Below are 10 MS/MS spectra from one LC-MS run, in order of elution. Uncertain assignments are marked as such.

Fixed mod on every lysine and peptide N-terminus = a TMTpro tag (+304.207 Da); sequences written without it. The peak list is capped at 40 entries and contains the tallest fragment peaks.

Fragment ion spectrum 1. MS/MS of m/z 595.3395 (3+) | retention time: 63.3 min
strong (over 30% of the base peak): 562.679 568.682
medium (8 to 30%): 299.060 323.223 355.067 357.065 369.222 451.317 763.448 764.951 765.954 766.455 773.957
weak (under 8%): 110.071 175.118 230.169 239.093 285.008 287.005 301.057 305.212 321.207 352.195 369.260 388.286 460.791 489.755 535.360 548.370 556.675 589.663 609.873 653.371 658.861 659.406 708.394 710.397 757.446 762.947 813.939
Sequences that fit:
1. KNS[Phospho]LNAVPPR	almost certain, 98%
Precursor neutral mass: 1782.997 Da
Fragment ions: 175.118 = y1, 305.212 = cleaved tag, 352.195 = y3-NH3, 369.222 = y3, 369.260 = b1++, 460.791 = b3-H3PO4++, 562.679 = prec-H3PO4+++, 589.663 = prec-NH3+++, 609.873 = b6-H3PO4++, 653.371 = y6, 658.861 = b6++, 659.406 = b7-H3PO4++, 708.394 = b7++, 766.455 = y7

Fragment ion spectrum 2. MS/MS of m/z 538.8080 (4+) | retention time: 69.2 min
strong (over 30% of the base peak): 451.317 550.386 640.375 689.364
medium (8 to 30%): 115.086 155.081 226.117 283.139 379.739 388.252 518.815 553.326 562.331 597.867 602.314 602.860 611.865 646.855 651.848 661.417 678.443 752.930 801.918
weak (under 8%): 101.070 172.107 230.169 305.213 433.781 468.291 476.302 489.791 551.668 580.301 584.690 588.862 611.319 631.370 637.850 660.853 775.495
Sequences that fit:
1. KES[Phospho]TSVGPQVK	highly likely, 95%
Precursor neutral mass: 2151.203 Da
Fragment ions: 101.070 = Imm-Q, 155.081 = internal GP, 226.117 = internal PQ, 283.139 = internal GPQ, 305.213 = cleaved tag, 379.739 = y4-NH3++, 388.252 = y4++, 433.781 = b2++, 451.317 = y1, 468.291 = b3-H3PO4++, 518.815 = b4-H3PO4++, 550.386 = y2, 562.331 = b5-H3PO4++, 602.314 = b5-H2O++, 611.319 = b5++, 611.865 = b6-H3PO4++, 640.375 = b7-H3PO4++, 651.848 = b6-H2O++, 660.853 = b6++, 661.417 = y3-NH3, 678.443 = y3, 689.364 = b7++, 752.930 = b9-H3PO4++, 775.495 = y4, 801.918 = b9++

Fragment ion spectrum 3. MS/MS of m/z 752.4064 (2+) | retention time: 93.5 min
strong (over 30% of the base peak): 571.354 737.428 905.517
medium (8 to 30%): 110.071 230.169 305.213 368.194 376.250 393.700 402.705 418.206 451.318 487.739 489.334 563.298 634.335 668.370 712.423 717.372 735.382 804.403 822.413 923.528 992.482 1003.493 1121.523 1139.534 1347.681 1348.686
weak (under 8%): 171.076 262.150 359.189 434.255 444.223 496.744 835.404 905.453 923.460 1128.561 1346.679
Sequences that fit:
1. AIY[Phospho]SSFK	less likely, 20%
2. AIYS[Phospho]SFK	less likely, 5%
Precursor neutral mass: 1502.798 Da
Fragment ions, assuming the first: 305.213 = cleaved tag, 376.250 = b1, 451.318 = y1, 489.334 = b2, 1128.561 = y6

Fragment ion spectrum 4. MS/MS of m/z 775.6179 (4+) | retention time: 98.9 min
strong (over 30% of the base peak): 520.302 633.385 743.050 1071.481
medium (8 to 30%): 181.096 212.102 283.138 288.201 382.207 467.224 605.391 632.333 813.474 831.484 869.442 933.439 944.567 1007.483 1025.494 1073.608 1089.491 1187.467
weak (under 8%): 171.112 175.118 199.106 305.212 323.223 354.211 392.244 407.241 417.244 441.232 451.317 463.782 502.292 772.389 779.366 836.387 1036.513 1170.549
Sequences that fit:
1. SQLPTLEQDGGTPNAVSS[Phospho]PGM[Oxidation]SQELR	more likely than not, 80%
2. SQLPTLEQDGGTPNAVS[Phospho]SPGM[Oxidation]SQELR	less likely, 20%
Precursor neutral mass: 3098.442 Da
Fragment ions, assuming the first: 171.112 = internal AV, 175.118 = y1, 181.096 = internal PT-H2O, 199.106 = internal PT, 212.102 = internal PN, 283.138 = internal PNA, 288.201 = y2, 305.212 = cleaved tag, 382.207 = internal PNAV, 392.244 = b1, 417.244 = y3, 441.232 = internal PTLE, 467.224 = y8++, 502.292 = b2-H2O, 520.302 = b2, 605.391 = a3, 632.333 = y5, 633.385 = b3, 772.389 = y7-CH4SO, 779.366 = y6, 813.474 = b5-H2O, 831.484 = b5, 836.387 = y7, 869.442 = y8-CH4SO, 933.439 = y8, 944.567 = b6, 1073.608 = b7, 1089.491 = y10-H3PO4, 1187.467 = y10

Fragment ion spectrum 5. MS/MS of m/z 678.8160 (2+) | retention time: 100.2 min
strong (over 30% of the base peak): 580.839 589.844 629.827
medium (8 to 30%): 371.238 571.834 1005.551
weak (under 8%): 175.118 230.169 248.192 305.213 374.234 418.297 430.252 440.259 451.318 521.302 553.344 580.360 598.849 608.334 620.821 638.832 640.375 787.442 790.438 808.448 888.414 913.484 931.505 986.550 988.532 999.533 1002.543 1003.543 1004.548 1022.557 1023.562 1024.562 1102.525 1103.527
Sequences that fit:
1. S[Phospho]FSIS[Phospho]PVR	almost certain, 99%
Precursor neutral mass: 1355.617 Da
Fragment ions: 175.118 = y1, 305.213 = cleaved tag, 371.238 = y3, 440.259 = y4-H3PO4, 521.302 = b2-H3PO4, 553.344 = y5-H3PO4, 608.334 = b3-H3PO4, 629.827 = prec-H3PO4++, 640.375 = y6-H3PO4, 787.442 = y7-H3PO4, 888.414 = b5-H3PO4

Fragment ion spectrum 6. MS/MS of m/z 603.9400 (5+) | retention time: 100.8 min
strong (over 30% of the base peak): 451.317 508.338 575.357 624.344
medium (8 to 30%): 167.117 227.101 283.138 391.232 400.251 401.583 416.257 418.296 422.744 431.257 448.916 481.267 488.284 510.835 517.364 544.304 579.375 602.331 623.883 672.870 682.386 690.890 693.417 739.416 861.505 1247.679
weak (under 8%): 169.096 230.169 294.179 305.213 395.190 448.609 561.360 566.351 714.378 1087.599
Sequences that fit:
1. LKS[Phospho]TEPPPPPPVPEPANAGK	more likely than not, 75%
2. LKST[Phospho]EPPPPPPVPEPANAGK	less likely, 20%
Precursor neutral mass: 3014.664 Da
Fragment ions, assuming the first: 169.096 = internal PA, 227.101 = internal EP, 283.138 = internal PAN, 294.179 = internal PPV, 305.213 = cleaved tag, 391.232 = internal PPPV, 395.190 = internal PEPA, 418.296 = b1, 422.744 = y6-NH3++, 431.257 = y6++, 451.317 = y1, 488.284 = internal PPPPV, 508.338 = y2, 510.835 = b4-H3PO4++, 544.304 = y8++, 575.357 = b5-H3PO4++, 579.375 = y3, 623.883 = b6-H3PO4++, 624.344 = b5++, 672.870 = b6++, 690.890 = y11++, 693.417 = y4, 739.416 = y12++, 861.505 = y6, 1087.599 = y8, 1247.679 = b5

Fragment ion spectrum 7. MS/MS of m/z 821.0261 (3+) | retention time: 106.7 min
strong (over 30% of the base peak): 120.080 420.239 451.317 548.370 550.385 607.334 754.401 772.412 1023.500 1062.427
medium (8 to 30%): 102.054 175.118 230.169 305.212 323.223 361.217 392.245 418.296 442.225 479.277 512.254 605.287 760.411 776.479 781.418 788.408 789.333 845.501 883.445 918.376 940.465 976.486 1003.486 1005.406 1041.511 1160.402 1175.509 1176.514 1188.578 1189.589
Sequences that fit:
1. SSQFEGTFLGSES[Phospho]DEDSVR	highly likely, 95%
Precursor neutral mass: 2460.056 Da
Fragment ions: 102.054 = Imm-E, 120.080 = Imm-F, 175.118 = y1, 305.212 = cleaved tag, 361.217 = y3, 392.245 = b1, 479.277 = b2, 605.287 = y5, 607.334 = b3, 754.401 = b4, 789.333 = y7-H3PO4, 883.445 = b5, 918.376 = y8-H3PO4, 940.465 = b6, 1005.406 = y9-H3PO4, 1023.500 = b7-H2O, 1041.511 = b7, 1062.427 = y10-H3PO4, 1160.402 = y10, 1175.509 = y11-H3PO4, 1176.514 = y11-H3PO4 iso1, 1188.578 = b8, 1189.589 = b8 iso1

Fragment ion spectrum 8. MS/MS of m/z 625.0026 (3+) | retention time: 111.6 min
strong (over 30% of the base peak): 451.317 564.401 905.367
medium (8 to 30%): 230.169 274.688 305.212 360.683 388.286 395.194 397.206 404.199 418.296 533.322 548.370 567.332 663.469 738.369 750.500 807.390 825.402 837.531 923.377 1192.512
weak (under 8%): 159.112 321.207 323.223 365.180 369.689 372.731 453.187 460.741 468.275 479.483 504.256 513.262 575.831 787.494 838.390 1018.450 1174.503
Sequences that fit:
1. YNS[Phospho]SSISSVLK	highly likely, 85%
2. YNSS[Phospho]SISSVLK	less likely, 10%
Precursor neutral mass: 1871.986 Da
Fragment ions, assuming the first: 305.212 = cleaved tag, 451.317 = y1, 468.275 = b1, 564.401 = y2, 663.469 = y3, 738.369 = b4-H3PO4, 750.500 = y4, 825.402 = b5-H3PO4, 837.531 = y5, 905.367 = b5-H2O, 923.377 = b5, 1018.450 = b6-H2O, 1192.512 = b8-H2O

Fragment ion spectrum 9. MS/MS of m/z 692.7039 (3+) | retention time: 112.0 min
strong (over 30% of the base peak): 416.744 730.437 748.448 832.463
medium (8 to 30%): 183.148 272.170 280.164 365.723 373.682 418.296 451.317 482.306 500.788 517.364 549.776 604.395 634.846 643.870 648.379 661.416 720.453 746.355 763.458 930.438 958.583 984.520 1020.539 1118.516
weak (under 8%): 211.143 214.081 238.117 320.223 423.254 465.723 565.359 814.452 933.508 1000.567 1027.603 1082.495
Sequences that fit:
1. IVSGSPISTPSPS[Phospho]PLPR	almost certain, 98%
Precursor neutral mass: 2075.090 Da
Fragment ions: 183.148 = internal PI-CO, 211.143 = internal PI, 272.170 = y2, 373.682 = y6++, 418.296 = b1, 465.723 = y8++, 482.306 = y4, 517.364 = b2, 604.395 = b3, 648.379 = y6-H3PO4, 661.416 = b4, 720.453 = a5, 730.437 = b5-H2O, 746.355 = y6, 748.448 = b5, 832.463 = y8-H3PO4, 930.438 = y8, 933.508 = y9-H3PO4, 958.583 = b7, 1020.539 = y10-H3PO4, 1027.603 = b8-H2O, 1118.516 = y10

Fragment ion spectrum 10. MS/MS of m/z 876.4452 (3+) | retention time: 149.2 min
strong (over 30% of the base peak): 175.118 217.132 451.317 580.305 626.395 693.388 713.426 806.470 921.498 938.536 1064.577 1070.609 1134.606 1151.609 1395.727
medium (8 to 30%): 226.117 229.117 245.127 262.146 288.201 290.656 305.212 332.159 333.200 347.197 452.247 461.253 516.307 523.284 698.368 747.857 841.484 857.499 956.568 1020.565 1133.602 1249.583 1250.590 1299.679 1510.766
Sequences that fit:
1. M[Oxidation]AGILDVNPFSGS[Phospho]PQSPQLIR	almost certain, 98%
Precursor neutral mass: 2626.314 Da
Fragment ions: 175.118 = y1, 217.132 = internal PF-CO, 226.117 = internal PQ, 229.117 = internal LD, 245.127 = internal PF, 288.201 = y2, 305.212 = cleaved tag, 332.159 = internal PFS, 452.247 = b1, 516.307 = b3-CH4SO, 523.284 = b2, 580.305 = b3, 626.395 = y5, 693.388 = b4, 698.368 = y13-H3PO4++, 713.426 = y6, 806.470 = b5, 841.484 = y7, 857.499 = b6-CH4SO, 921.498 = b6, 938.536 = y8, 956.568 = b7-CH4SO, 1020.565 = b7, 1064.577 = y10-H3PO4, 1070.609 = b8-CH4SO, 1134.606 = b8, 1151.609 = y11-H3PO4, 1249.583 = y11, 1250.590 = y11 iso1, 1395.727 = y13-H3PO4

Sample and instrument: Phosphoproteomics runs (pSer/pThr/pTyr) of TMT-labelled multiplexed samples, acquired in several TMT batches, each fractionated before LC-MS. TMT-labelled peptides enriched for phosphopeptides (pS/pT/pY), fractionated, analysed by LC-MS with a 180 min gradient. The sample: fraction: 5. Enzymatic digestion was performed using trypsin. Which fragmentation method? HCD.